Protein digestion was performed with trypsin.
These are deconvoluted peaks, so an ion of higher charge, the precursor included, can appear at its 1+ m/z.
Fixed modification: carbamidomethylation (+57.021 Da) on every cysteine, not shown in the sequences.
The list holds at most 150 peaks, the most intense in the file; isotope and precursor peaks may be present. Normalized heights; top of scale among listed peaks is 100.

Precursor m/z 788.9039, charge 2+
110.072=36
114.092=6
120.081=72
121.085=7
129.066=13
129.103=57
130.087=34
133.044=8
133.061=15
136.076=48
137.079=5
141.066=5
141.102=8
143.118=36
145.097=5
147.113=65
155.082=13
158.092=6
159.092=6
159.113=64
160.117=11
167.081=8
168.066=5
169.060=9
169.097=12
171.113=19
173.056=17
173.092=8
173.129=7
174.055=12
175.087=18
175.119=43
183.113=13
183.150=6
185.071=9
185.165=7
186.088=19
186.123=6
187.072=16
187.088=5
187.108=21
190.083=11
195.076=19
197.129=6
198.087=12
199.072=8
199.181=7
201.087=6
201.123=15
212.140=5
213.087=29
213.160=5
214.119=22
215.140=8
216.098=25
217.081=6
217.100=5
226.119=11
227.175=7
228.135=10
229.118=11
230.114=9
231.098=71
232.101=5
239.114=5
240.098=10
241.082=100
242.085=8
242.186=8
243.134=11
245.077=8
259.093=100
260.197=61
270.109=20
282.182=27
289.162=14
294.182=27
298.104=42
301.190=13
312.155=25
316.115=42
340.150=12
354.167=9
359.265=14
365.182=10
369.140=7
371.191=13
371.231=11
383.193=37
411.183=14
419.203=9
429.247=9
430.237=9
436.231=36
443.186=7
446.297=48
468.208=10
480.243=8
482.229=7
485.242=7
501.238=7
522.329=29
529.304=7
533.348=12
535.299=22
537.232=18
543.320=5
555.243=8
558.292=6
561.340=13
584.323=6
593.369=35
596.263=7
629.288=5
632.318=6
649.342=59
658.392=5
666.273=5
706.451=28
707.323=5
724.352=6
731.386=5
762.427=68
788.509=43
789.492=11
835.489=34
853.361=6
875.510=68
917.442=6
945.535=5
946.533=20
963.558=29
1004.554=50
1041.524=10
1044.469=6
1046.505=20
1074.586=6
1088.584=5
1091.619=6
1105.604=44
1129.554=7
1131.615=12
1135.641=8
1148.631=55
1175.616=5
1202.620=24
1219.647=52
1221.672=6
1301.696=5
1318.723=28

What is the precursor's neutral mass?
Subtract 1.00728 from the m/z and multiply the result by 2: 1575.793 Da.

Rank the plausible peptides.
EEVNTELLNVFNR (99%)

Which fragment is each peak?
120.081 is imm F, 121.085 is imm F iso1, 158.092 is y1-NH3, 175.119 is y1, 231.098 is a2, 232.101 is a2 iso1, 241.082 is b2-H2O, 242.085 is b2-H2O iso1, 259.093 is b2, 289.162 is y2, 340.150 is b3-H2O, 419.203 is y3-NH3, 436.231 is y3, 535.299 is y4, 555.243 is b5-H2O, 632.318 is y5-NH3, 649.342 is y5, 762.427 is y6, 875.510 is y7, 1004.554 is y8, 1088.584 is y9-NH3, 1105.604 is y9, 1202.620 is y10-NH3, 1219.647 is y10, 1301.696 is y11-NH3, 1318.723 is y11

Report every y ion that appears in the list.
y1, y2, y3, y4, y5, y6, y7, y8, y9, y10 and y11.

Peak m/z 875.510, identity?
The signal at m/z 875.510 is annotated y7: the last 7 residues (LLNVFNR), charge 1+.

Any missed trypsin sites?
No site was missed.